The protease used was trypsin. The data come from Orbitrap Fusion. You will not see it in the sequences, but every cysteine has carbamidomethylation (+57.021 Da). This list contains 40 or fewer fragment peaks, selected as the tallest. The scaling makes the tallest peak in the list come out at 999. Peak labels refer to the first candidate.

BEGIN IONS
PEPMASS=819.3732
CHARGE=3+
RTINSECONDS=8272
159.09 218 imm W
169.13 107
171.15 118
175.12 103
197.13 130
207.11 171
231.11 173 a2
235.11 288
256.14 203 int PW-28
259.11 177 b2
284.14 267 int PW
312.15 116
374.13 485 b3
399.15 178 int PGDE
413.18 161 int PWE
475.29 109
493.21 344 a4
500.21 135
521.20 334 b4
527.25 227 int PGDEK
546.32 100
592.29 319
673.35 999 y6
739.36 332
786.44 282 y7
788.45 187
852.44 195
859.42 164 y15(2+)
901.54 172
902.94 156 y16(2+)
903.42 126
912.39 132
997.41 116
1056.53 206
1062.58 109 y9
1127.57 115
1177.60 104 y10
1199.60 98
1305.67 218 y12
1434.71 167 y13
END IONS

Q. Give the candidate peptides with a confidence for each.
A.
#1 [-17.0265]-QFDFMSPWEGADYILPGDEKK (confident)
Further peaks fit a co-eluting peptide: ISFEEMLELASLGAK [z=2] - y5 (475.29); y6 (546.32); y8 (788.45); y9 (901.54)